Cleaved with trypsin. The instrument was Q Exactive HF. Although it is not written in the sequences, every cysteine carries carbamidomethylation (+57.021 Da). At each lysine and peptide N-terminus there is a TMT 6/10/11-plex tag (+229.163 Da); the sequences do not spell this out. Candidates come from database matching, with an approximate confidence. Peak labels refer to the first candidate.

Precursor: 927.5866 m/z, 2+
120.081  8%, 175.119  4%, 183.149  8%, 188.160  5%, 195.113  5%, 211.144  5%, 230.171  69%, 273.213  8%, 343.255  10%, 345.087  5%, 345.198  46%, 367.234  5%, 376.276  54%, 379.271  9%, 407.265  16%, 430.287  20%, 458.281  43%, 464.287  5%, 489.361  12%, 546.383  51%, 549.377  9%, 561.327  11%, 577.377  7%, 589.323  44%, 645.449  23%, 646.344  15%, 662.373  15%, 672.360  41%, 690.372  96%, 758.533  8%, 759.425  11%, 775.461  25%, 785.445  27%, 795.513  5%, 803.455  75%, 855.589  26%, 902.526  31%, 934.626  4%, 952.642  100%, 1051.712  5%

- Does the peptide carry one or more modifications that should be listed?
  Negative.

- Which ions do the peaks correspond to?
  376.276,y1 +K
489.361,y2 +L
546.383,y3 +G
645.449,y4 +V
758.533,y5 +L
855.589,y6 +P
952.642,y7 +P
1051.712,y8 +V
345.198,b1 +D
458.281,b2 +L
589.323,b3 +M
690.372,b4 +T
803.455,b5 +L
902.526,b6 +V
672.360,b4-H2O
785.445,b5-H2O
430.287,a2
561.327,a3
662.373,a4
775.461,a5
183.149,internal PL-CO
195.113,internal PP
211.144,internal PL
367.234,internal PLVG
407.265,internal LVPP
464.287,internal PPLVG
230.171,whole tag

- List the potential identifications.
  DLMTLVPPLVGLK (0.99)

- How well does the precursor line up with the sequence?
  m/z calculated: 927.5806. Resulting error: +6.5 ppm.

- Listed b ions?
  b1, b2, b3, b4, b5 and b6.

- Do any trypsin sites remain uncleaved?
  No site was missed.